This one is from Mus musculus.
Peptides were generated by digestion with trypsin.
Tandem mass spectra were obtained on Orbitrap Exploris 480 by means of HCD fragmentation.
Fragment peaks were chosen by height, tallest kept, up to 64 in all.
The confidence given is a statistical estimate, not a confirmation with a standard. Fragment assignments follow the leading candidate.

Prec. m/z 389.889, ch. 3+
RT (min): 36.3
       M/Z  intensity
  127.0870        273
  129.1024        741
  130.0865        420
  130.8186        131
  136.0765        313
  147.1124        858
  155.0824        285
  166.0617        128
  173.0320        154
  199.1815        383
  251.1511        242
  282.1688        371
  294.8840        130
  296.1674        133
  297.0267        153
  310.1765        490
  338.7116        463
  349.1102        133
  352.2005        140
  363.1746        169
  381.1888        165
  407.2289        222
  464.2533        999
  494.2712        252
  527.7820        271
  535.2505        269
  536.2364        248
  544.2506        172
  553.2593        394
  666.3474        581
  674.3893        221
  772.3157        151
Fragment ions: 147.11 y1; 310.18 y2; 407.23 y3; 464.25 y4; 674.39 y6; 527.78 y9²⁺; 251.15 b2; 494.27 b4; 296.17 b5²⁺; 129.10 y1-H2O; 130.09 y1-NH3; 127.09 internal GP-CO; 155.08 internal GP; 381.19 internal HKD; 136.08 immonium Y
First choice: IHKDPLGPYK, near certain, 99%
Molecular formula: C55H86N14O14
Calculated mass: 1166.6448 Da
Share of listed intensity explained: 59%
Backbone bonds with an ion: 8 of 9
From protein: CD48 antigen (Cd48, P18181)
Position in protein: 43-52
Protein's organism: Mus musculus
Order not fixed by the main ion series: K3-D4